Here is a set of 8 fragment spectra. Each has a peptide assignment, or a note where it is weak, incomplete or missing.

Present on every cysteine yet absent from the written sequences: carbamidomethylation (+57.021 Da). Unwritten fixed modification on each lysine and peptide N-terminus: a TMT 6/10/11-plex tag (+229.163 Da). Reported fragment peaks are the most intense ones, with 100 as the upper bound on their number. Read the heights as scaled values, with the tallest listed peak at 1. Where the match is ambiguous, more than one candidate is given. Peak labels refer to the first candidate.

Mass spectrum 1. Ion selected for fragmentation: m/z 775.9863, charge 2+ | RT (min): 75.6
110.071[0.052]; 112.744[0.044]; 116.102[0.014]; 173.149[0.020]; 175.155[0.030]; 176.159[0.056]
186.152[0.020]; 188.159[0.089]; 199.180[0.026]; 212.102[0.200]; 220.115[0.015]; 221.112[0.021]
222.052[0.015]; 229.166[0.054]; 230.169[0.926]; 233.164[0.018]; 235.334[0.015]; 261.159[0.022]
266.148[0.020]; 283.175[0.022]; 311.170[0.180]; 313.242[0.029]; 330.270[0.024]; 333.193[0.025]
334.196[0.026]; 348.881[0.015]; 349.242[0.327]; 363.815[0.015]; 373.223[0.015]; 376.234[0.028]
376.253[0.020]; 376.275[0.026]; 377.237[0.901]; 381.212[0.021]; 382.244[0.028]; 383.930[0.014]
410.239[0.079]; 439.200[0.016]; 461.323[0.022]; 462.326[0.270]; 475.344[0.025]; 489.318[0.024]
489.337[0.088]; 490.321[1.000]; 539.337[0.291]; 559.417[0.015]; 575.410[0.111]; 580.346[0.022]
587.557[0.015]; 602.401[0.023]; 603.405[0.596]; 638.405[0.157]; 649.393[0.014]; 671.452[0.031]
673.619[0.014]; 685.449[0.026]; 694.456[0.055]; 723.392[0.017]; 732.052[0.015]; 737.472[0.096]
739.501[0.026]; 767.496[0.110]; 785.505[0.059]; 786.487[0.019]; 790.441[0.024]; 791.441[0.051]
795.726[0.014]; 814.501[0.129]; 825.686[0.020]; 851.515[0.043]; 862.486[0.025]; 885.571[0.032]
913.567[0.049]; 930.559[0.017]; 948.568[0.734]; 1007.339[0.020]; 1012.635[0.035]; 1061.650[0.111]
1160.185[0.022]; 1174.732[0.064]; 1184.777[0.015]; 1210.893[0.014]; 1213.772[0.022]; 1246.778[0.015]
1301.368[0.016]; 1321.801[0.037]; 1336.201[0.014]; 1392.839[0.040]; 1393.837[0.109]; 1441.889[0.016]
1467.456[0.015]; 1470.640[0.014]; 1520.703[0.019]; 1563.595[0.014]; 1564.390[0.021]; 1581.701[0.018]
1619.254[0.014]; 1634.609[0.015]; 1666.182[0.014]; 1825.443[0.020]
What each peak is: 212.102 internal PN, 230.169 cleaved tag, 311.170 internal PNV, 349.242 a(1), 377.237 b(1), 410.239 internal PNVV, 462.326 a(2), 490.321 b(2), 539.337 y(2), 575.410 a(3), 603.405 b(3), 638.405 y(3), 685.449 b(8)++, 737.472 y(4), 767.496 internal PNVVK, 814.501 b(5), 851.515 y(5), 885.571 a(6), 913.567 b(6), 948.568 y(6), 1012.635 b(7), 1061.650 y(7), 1174.732 y(8)
Proposed sequence: FIIPNVVKY
Estimated confidence: very strong
PTMs: only the fixed ones | Elemental formula: C71[13C]8H125N13[15N]2O16 | Share of listed intensity explained: 76% | Bonds covered: 8 of 8 | Species: Homo sapiens | Residues whose order the peaks leave open: none

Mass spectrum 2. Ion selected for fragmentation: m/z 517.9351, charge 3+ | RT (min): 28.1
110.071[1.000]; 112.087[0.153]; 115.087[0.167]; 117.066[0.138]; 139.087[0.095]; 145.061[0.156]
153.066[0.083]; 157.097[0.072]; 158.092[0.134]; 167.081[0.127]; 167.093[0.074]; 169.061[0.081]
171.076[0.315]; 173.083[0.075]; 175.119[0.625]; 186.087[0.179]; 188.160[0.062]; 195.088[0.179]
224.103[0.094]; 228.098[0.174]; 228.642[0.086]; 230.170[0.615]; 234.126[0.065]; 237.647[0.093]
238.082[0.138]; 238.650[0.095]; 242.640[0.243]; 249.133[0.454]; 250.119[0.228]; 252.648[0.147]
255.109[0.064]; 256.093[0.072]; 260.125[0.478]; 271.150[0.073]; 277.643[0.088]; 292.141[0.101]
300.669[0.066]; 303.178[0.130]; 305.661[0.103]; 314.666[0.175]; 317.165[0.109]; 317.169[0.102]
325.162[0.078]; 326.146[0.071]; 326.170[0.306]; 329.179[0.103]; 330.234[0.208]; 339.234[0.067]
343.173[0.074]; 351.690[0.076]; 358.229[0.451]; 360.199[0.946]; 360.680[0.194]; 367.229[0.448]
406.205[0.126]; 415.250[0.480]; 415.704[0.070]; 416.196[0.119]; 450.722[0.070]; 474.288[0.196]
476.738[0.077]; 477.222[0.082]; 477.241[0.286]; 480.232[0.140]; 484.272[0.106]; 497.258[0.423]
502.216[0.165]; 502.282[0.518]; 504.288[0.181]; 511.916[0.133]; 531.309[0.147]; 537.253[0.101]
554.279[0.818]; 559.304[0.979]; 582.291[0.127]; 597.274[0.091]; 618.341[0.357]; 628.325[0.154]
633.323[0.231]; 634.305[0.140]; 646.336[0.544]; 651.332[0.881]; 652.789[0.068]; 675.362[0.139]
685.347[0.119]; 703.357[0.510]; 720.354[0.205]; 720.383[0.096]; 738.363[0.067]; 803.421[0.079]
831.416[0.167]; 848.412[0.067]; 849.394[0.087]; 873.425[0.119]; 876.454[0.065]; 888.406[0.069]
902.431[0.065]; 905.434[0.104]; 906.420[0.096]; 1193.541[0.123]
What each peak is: 110.071 immonium H, 112.087 immonium R-NH3, 158.092 y(1)-NH3, 175.119 y(1), 230.170 cleaved tag, 252.648 b(2)++, 317.169 b(3)++, 339.234 a(1), 367.229 b(1), 406.205 y(4), 477.241 y(5), 504.288 b(2)
Proposed sequence: HHEPSTRAGSSR isolated at M+1
Estimated confidence: moderate

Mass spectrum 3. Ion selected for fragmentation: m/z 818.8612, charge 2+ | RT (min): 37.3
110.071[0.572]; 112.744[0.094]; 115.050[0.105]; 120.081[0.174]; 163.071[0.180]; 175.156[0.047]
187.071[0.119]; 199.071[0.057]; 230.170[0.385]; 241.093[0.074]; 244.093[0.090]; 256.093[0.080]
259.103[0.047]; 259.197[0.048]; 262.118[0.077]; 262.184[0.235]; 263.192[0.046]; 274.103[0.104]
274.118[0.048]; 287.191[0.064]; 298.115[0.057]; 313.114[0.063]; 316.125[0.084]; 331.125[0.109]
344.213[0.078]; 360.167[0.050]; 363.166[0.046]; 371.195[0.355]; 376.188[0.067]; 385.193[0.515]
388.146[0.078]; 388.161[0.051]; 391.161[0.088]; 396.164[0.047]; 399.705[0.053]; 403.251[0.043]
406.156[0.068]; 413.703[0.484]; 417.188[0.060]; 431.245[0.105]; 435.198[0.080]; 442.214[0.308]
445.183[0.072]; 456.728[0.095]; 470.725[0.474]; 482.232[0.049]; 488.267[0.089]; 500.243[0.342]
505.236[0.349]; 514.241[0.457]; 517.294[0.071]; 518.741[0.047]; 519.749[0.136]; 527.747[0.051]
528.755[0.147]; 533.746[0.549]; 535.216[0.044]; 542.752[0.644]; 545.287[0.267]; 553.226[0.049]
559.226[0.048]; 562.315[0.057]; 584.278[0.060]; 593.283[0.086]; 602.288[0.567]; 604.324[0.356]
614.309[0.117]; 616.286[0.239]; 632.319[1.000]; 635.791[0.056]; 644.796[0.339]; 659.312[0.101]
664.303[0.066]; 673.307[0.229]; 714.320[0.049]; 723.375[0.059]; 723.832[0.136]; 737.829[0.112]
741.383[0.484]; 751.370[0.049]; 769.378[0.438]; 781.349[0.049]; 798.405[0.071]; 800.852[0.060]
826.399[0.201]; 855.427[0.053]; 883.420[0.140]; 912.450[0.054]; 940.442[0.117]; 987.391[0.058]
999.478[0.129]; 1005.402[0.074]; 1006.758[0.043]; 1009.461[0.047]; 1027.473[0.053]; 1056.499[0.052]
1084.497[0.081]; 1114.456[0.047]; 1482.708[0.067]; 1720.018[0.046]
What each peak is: 110.071 immonium H, 115.050 internal GG, 120.081 immonium F, 163.071 y(2), 187.071 internal GE, 230.170 cleaved tag, 244.093 internal GGE, 259.103 internal GSGG, 259.197 a(1), 262.118 internal GFG, 274.103 y(3)-H2O, 287.191 b(1), 331.125 y(4)-H2O, 344.213 b(2), 388.146 y(5)-H2O, 391.161 internal FGGE, 403.251 a(3), 406.156 y(5), 431.245 b(3), 442.214 b(9)++, 470.725 b(10)++, 488.267 b(4), 505.236 b(11)-H2O++, 514.241 b(11)++, 517.294 a(5), 533.746 b(12)-H2O++, 535.216 y(6)-H2O, 542.752 b(12)++, 545.287 b(5), 553.226 y(6), 604.324 a(6), 614.309 b(6)-H2O, 616.286 b(13)++, 632.319 b(6), 635.791 b(14)-H2O++, 644.796 b(14)++, 664.303 b(15)-H2O++, 673.307 b(15)++, 737.829 b(16)++, 741.383 a(7), 751.370 b(7)-H2O, 769.378 b(7), 781.349 b(17)++, 798.405 a(8), 826.399 b(8), 855.427 a(9), 883.420 b(9), 912.450 a(10), 940.442 b(10), 987.391 y(12)-H2O, 999.478 a(11), 1005.402 y(12), 1009.461 b(11)-H2O, 1027.473 b(11), 1056.499 a(12), 1084.497 b(12)
Proposed sequence: GGSGGSHGGGSGFGGESG
Estimated confidence: very strong
PTMs: only the fixed ones | Elemental formula: C62[13C]4H98N21[15N]O27 | Share of listed intensity explained: 67% | Bonds covered: 17 of 17 | Species: Homo sapiens | Residues whose order the peaks leave open: none

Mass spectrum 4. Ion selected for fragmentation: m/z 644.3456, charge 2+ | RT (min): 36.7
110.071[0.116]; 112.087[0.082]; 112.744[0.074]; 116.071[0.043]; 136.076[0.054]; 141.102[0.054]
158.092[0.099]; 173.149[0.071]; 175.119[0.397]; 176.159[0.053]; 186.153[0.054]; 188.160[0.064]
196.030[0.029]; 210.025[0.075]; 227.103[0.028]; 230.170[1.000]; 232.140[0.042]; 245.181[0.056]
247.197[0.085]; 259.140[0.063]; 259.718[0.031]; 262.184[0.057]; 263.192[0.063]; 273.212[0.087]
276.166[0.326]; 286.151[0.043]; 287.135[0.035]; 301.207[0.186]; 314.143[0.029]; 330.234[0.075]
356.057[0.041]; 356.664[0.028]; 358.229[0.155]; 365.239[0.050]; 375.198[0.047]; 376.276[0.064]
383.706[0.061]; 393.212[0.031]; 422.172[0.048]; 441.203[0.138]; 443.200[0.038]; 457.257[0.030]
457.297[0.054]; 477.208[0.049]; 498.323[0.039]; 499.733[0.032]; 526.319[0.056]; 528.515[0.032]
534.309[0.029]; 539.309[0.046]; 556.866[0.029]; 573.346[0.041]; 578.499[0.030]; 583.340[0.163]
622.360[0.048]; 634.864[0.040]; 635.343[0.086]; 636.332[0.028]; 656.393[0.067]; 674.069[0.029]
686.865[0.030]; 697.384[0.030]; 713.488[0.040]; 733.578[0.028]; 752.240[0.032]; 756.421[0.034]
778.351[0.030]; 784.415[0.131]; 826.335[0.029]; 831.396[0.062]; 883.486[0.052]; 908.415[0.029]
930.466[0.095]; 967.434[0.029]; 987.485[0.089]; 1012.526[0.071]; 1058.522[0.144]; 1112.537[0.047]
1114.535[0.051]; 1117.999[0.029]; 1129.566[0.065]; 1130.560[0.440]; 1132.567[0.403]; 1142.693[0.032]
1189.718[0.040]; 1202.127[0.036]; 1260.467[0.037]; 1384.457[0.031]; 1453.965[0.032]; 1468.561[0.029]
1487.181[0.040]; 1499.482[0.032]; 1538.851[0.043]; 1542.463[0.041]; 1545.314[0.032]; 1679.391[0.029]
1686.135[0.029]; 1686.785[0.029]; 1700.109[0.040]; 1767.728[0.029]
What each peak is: 112.087 immonium R-NH3, 158.092 y(1)-NH3, 175.119 y(1), 230.170 cleaved tag, 259.140 y(2)-NH3, 273.212 a(1), 276.166 y(2), 301.207 b(1), 330.234 a(2), 358.229 b(2), 498.323 a(4), 526.319 b(4), 583.340 b(5), 635.343 precursor-H2O++, 697.384 b(6), 756.421 a(7), 784.415 b(7), 883.486 b(8), 930.466 y(9), 987.485 y(10), 1012.526 b(9)
Proposed sequence: AGPAGNSVETR
Estimated confidence: very strong
PTMs: only the fixed ones | Elemental formula: C50[13C]4H91N16[15N]O19 | Share of listed intensity explained: 43% | Bonds covered: 9 of 10 | Species: Homo sapiens | Residues whose order the peaks leave open: P3-A4

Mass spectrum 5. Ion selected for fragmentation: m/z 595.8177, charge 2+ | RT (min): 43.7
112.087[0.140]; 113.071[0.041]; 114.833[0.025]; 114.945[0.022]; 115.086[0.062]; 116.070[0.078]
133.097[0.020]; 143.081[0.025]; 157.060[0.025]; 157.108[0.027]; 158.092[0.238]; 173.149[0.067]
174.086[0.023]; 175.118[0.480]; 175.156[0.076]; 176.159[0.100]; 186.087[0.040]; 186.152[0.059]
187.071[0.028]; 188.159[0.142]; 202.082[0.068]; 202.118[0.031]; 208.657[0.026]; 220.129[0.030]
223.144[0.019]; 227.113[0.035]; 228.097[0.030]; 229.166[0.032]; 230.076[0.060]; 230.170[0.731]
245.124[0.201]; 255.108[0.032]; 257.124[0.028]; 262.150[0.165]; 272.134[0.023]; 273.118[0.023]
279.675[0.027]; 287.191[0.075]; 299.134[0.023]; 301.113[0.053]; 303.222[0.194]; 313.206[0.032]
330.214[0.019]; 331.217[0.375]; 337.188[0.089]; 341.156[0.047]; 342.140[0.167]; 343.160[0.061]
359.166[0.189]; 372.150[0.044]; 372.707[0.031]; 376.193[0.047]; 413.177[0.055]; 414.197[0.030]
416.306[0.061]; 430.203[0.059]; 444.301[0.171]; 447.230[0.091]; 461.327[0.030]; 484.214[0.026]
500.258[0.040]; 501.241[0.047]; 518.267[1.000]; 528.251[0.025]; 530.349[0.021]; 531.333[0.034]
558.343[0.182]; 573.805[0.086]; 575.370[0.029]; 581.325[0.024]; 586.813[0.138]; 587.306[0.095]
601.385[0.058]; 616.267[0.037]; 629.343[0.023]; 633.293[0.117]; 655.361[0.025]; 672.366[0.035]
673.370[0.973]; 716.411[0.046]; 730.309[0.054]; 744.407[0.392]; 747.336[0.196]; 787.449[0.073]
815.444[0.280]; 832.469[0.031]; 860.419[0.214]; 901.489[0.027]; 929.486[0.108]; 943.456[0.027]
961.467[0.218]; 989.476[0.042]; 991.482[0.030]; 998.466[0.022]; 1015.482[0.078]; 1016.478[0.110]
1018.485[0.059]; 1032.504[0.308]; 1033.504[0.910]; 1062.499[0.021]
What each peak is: 112.087 immonium R-NH3, 115.086 internal AA-CO, 143.081 internal AA, 157.108 y(1)-H2O, 158.092 y(1)-NH3, 174.086 internal NS-CO, 175.118 y(1), 186.087 internal AN, 187.071 internal DA, 202.082 internal NS, 230.076 internal ND, 230.170 cleaved tag, 245.124 y(2)-NH3, 255.108 internal ANS-H2O, 257.124 internal AAN, 262.150 y(2), 273.118 internal ANS, 301.113 internal NDA, 303.222 a(1), 331.217 b(1), 343.160 internal LND, 359.166 y(3)-NH3, 372.150 internal NDAA, 376.193 y(3), 414.197 internal LNDA, 416.306 a(2), 430.203 y(4)-NH3, 444.301 b(2), 447.230 y(4), 500.258 y(5)-H2O, 501.241 y(5)-NH3, 518.267 y(5), 530.349 a(3), 558.343 b(3), 586.813 precursor-H2O++, 587.306 precursor-NH3++, 616.267 y(6)-NH3, 633.293 y(6), 655.361 b(4)-H2O, 673.370 b(4), 716.411 a(5), 730.309 y(7)-NH3, 744.407 b(5), 747.336 y(7), 787.449 a(6), 815.444 b(6), 860.419 y(8), 901.489 a(7), 929.486 b(7)
Proposed sequence: TLNDAANSR
Estimated confidence: very strong
PTMs: only the fixed ones | Elemental formula: C45[13C]4H84N15[15N]O18 | Share of listed intensity explained: 68% | Bonds covered: 8 of 8 | Species: Homo sapiens | Residues whose order the peaks leave open: none

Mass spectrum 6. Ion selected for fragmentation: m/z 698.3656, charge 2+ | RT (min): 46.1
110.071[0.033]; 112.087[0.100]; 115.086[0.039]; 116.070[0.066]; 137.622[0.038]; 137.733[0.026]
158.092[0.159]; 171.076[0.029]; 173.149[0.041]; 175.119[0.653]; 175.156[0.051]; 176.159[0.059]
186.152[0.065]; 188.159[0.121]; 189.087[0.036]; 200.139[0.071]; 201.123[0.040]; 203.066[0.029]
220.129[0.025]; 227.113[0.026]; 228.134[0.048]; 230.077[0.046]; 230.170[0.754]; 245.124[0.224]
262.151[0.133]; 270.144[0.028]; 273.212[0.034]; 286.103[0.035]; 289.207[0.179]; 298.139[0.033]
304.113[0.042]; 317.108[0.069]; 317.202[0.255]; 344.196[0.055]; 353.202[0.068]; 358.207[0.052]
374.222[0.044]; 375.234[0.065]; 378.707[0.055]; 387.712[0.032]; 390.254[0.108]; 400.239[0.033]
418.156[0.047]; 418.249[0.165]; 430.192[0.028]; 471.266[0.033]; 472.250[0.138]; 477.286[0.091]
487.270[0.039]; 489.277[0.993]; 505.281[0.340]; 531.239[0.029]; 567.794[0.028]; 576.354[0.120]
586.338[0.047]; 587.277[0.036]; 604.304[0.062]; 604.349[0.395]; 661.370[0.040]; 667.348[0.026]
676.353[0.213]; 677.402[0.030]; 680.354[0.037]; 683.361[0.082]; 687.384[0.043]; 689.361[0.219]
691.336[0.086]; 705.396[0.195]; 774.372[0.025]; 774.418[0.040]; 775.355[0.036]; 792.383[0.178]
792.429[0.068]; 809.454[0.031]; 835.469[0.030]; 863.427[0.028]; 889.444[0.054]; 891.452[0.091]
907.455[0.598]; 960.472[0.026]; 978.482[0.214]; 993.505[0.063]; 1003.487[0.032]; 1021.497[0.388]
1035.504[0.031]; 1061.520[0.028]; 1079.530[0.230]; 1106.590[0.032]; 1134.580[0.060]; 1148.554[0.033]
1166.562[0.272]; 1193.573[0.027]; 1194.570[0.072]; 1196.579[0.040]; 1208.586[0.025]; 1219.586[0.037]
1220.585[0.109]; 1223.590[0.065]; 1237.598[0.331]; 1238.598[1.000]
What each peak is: 112.087 immonium R-NH3, 158.092 y(1)-NH3, 171.076 internal TS-H2O, 175.119 y(1), 189.087 internal TS, 200.139 internal NL-CO, 201.123 internal VT, 203.066 internal SD, 228.134 internal NL, 230.077 internal DN, 230.170 cleaved tag, 245.124 y(2)-NH3, 262.151 y(2), 286.103 internal TSD-H2O, 289.207 a(1), 304.113 internal TSD, 317.108 internal SDN, 317.202 b(1), 358.207 y(3)-NH3, 375.234 y(3), 390.254 a(2), 400.239 b(2)-H2O, 418.156 internal TSDN, 418.249 b(2), 430.192 internal SDNL, 471.266 y(4)-H2O, 472.250 y(4)-NH3, 477.286 a(3), 487.270 b(3)-H2O, 489.277 y(4), 505.281 b(3), 576.354 a(4), 586.338 b(4)-H2O, 587.277 y(5)-NH3, 604.304 y(5), 604.349 b(4), 677.402 a(5), 687.384 b(5)-H2O, 689.361 precursor-H2O++, 691.336 y(6), 705.396 b(5), 774.372 y(7)-H2O, 774.418 b(6)-H2O, 775.355 y(7)-NH3, 792.383 y(7), 792.429 b(6), 889.444 b(7)-H2O, 891.452 y(8), 907.455 b(7), 960.472 y(9)-H2O, 978.482 y(9), 993.505 a(8), 1003.487 b(8)-H2O, 1021.497 b(8), 1061.520 y(10)-H2O, 1079.530 y(10), 1106.590 a(9), 1134.580 b(9)
Proposed sequence: STSVTSDNLSR
Estimated confidence: very strong
PTMs: only the fixed ones | Elemental formula: C53[13C]4H99N16[15N]O23 | Share of listed intensity explained: 71% | Bonds covered: 10 of 10 | Species: Homo sapiens | Residues whose order the peaks leave open: none

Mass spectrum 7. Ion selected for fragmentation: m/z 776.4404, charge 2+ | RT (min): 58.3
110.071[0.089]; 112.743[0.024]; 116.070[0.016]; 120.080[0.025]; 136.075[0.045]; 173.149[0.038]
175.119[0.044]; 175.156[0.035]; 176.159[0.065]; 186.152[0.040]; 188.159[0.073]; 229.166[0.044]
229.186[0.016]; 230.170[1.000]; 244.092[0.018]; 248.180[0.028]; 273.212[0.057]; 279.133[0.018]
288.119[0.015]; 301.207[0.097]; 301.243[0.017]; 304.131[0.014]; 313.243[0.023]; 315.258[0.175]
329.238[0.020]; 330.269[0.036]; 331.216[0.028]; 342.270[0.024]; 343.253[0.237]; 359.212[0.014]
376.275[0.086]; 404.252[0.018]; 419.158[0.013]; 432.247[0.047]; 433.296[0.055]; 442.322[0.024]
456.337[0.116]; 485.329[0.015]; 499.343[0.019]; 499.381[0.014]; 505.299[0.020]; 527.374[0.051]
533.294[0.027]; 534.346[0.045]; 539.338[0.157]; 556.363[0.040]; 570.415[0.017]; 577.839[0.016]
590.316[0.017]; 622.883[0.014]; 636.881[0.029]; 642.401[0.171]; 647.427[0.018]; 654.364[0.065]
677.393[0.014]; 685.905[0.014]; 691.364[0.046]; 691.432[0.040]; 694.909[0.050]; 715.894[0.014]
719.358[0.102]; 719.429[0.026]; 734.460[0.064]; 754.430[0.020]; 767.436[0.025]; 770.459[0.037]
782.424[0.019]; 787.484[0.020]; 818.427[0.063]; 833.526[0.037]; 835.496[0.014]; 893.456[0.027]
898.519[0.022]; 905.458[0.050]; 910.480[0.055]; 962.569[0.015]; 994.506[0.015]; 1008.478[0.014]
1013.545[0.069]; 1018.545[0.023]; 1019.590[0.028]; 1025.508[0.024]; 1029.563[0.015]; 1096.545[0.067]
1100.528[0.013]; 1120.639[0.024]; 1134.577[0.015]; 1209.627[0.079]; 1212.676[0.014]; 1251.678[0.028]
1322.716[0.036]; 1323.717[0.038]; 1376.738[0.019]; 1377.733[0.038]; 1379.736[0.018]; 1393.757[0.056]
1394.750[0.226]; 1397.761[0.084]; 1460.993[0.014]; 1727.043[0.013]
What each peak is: 230.170 cleaved tag, 273.212 a(1), 301.207 b(1), 376.275 y(1), 404.252 a(2), 432.247 b(2), 433.296 y(2), 505.299 a(3), 533.294 b(3), 534.346 y(3), 590.316 b(4), 647.427 y(4), 691.364 a(5), 719.358 b(5), 734.460 y(5), 767.436 precursor-H2O++, 818.427 b(6), 833.526 y(6), 905.458 b(7), 962.569 y(7), 1018.545 b(8), 1019.590 y(8), 1120.639 y(9), 1251.678 y(10)
Proposed sequence: AMTGEVSLTGK
Estimated confidence: very strong
PTMs: only the fixed ones | Elemental formula: C61[13C]8H120N14[15N]2O21S | Share of listed intensity explained: 38% | Bonds covered: 10 of 10 | Species: Homo sapiens | Residues whose order the peaks leave open: none

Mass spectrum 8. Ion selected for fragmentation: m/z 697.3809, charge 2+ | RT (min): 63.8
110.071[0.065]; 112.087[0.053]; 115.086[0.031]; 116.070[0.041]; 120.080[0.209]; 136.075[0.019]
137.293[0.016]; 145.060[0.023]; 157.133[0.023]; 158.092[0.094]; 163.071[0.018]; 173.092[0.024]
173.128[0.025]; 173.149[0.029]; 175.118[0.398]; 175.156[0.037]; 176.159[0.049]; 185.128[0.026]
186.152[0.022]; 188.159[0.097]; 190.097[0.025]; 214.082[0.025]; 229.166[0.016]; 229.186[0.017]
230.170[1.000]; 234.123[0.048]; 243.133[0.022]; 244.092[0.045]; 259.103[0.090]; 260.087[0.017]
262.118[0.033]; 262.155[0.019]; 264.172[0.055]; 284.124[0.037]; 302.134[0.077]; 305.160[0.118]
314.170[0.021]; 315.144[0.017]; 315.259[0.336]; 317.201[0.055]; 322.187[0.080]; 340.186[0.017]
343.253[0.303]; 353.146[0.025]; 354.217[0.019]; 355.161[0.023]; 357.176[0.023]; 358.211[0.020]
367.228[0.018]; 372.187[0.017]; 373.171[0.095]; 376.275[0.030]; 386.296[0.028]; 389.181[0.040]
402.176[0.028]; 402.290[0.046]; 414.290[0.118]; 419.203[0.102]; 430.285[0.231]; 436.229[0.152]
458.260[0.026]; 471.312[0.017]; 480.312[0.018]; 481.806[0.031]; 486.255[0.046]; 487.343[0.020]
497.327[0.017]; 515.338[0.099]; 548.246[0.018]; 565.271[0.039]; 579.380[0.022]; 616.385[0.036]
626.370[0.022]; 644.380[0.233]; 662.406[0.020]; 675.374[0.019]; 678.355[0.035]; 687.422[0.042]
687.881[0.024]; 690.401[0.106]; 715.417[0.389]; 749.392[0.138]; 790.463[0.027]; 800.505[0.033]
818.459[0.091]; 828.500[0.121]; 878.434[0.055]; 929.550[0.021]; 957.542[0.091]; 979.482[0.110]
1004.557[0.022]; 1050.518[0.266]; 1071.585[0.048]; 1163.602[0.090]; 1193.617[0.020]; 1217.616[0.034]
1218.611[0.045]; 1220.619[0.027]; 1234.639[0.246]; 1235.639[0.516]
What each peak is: 112.087 immonium R-NH3, 120.080 immonium F, 157.133 internal AI-CO, 158.092 y(1)-NH3, 173.092 internal AT, 175.118 y(1), 185.128 internal AI, 230.170 cleaved tag, 234.123 internal NF-CO, 243.133 internal IE, 244.092 internal EN, 262.118 internal NF, 284.124 internal ATE-H2O, 302.134 internal ATE, 305.160 y(2)-NH3, 314.170 internal EAI, 315.259 a(1), 322.187 y(2), 343.253 b(1), 357.176 internal IEN, 373.171 internal ATEA, 386.296 a(2), 414.290 b(2), 419.203 y(3)-NH3, 436.229 y(3), 487.343 a(3), 497.327 b(3)-H2O, 515.338 b(3), 548.246 y(4)-NH3, 565.271 y(4), 616.385 a(4), 626.370 b(4)-H2O, 644.380 b(4), 678.355 y(5), 687.422 a(5), 687.881 precursor-H2O++, 715.417 b(5), 749.392 y(6), 800.505 a(6), 828.500 b(6), 878.434 y(7), 929.550 a(7), 957.542 b(7), 979.482 y(8), 1050.518 y(9), 1071.585 b(8)
Proposed sequence: IATEAIENFR isolated at M+1
Estimated confidence: strong
PTMs: only the fixed ones | Elemental formula: C59[13C]4H102N15[15N]O19 | Share of listed intensity explained: 66% | Bonds covered: 9 of 9 | Species: Homo sapiens | Residues whose order the peaks leave open: none

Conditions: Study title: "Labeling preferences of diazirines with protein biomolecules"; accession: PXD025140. Sample organism: Homo sapiens. The study evaluates how alkyl and aryl diazirine photoaffinity probes label amino acids, single proteins and the whole cell proteome. Neuroblastoma cells were treated with a panel of diazirine probes, irradiated, and labelled proteins were click-tagged with biotin, enriched and quantified by TMT multiplexing. Enzymatic digestion was performed using trypsin. How were the spectra acquired? On Orbitrap Fusion, using HCD.